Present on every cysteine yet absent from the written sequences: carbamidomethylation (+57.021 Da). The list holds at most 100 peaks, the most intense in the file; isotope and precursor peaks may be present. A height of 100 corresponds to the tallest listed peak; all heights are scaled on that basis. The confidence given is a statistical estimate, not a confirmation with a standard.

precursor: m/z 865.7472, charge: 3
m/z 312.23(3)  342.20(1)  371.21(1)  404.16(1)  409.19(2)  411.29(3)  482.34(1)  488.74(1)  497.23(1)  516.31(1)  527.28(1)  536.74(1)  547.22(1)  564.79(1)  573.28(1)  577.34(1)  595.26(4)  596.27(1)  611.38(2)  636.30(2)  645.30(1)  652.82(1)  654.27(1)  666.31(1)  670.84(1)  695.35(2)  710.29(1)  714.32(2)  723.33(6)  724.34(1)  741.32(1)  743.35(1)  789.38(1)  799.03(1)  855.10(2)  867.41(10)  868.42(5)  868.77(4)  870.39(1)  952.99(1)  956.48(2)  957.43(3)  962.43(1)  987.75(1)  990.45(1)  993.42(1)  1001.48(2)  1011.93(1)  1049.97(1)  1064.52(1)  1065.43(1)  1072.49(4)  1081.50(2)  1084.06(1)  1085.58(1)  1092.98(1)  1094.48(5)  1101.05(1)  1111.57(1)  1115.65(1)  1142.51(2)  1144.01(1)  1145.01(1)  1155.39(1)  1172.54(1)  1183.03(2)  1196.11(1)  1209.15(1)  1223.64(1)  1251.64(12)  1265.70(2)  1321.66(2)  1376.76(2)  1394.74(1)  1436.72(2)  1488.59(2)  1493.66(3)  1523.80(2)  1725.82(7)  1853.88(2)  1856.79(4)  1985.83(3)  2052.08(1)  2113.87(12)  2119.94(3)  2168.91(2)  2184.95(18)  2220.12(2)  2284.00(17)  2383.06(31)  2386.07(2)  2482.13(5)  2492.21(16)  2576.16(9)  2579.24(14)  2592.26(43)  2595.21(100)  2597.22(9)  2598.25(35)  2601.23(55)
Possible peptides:
- IVVVAEQRPDASEEDSFQWM[+15.9949]SR - 99%
Mods: oxidation on M20 | Theoretical neutral mass: 2594.2071 Da | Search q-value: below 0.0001 | Protein match: Disco-interacting protein 2 homolog B (Dip2b, Q3UH60) | Residues: 857-878 | Organism: Mus musculus | Residues the ladder does not order: R8-D10, A11-S12, M20-R22
Peak assignments: 312.23 -> b3, 409.19 -> y3, 411.29 -> b4, 482.34 -> b5, 536.74 -> y8²⁺, 595.26 -> y4, 596.27 -> y4 isotope, 611.38 -> b6, 723.33 -> y5, 724.34 -> y5 isotope, 870.39 -> y6, 957.43 -> y7, 1092.98 -> y18²⁺, 1142.51 -> y19²⁺, 1183.03 -> y20-H2O²⁺, 1265.70 -> b12, 1394.74 -> b13, 1488.59 -> y12, 1523.80 -> b14, 1725.82 -> b16, 1856.79 -> y15, 2113.87 -> y17, 2184.95 -> y18, 2284.00 -> y19, 2383.06 -> y20, 2482.13 -> y21, 2595.21 -> precursor

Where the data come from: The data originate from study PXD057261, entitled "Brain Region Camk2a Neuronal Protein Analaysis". organism=Mus musculus. Conditions of this sample: extract: BONCAT-labelled protein enrichment (DBCO beads). Proteins were cut into peptides with trypsin. What were the spectra measured on? timsTOF Pro.